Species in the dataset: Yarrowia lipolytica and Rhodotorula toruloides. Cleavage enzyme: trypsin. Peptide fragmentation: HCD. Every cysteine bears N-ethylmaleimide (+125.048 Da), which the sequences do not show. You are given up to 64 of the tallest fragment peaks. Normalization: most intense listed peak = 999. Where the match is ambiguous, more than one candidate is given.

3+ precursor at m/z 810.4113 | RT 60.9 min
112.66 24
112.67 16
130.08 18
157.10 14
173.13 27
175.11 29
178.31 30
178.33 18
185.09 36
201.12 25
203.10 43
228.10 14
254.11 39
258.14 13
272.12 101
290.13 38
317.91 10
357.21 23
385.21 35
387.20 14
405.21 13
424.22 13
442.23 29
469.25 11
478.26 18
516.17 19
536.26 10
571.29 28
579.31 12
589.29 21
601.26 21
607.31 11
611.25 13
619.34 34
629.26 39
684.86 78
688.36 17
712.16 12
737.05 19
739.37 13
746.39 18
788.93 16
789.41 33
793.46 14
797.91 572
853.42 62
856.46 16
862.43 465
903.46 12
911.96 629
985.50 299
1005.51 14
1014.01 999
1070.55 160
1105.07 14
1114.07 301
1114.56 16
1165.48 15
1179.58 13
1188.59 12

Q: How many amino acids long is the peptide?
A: It has 21 residues.

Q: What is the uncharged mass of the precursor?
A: The value is 2428.212 Da, the product of (m/z − 1.00728) and 3.

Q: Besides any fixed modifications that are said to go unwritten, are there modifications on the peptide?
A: No, nothing to report.

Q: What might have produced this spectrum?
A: TTSLGFVEPEMPQRPLQQQSR (prob. 99%)

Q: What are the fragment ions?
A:
| m/z | ion |
|---|---|
| 856.46 | y7 |
| 619.34 | y10 2+ |
| 684.86 | y11 2+ |
| 797.91 | y13 2+ |
| 862.43 | y14 2+ |
| 911.96 | y15 2+ |
| 985.50 | y16 2+ |
| 1014.01 | y17 2+ |
| 1070.55 | y18 2+ |
| 1114.07 | y19 2+ |
| 203.10 | b2 |
| 290.13 | b3 |
| 607.31 | b6 |
| 853.42 | y14-H2O 2+ |
| 1105.07 | y19-H2O 2+ |
| 185.09 | b2-H2O |
| 272.12 | b3-H2O |
| 385.21 | b4-H2O |
| 442.23 | b5-H2O |
| 589.29 | b6-H2O |
| 688.36 | b7-H2O |
| 175.11 | a2 |
| 579.31 | a6 |
| 173.13 | internal-SL-CO |
| 201.12 | internal-SL |
| 258.14 | internal-SLG |
| 405.21 | internal-SLGF |

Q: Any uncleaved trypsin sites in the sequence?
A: Missed cleavages: none.

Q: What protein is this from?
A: BY PROTMAP: gi|342319308|gb|EGU11257.1| Nuclear pore complex protein [Rhodotorula glutinis ATCC 204091] (FGENESH: predicted gene_1.734, A0A0K3C7R5, Rhodotorula toruloides), residues 949 to 969.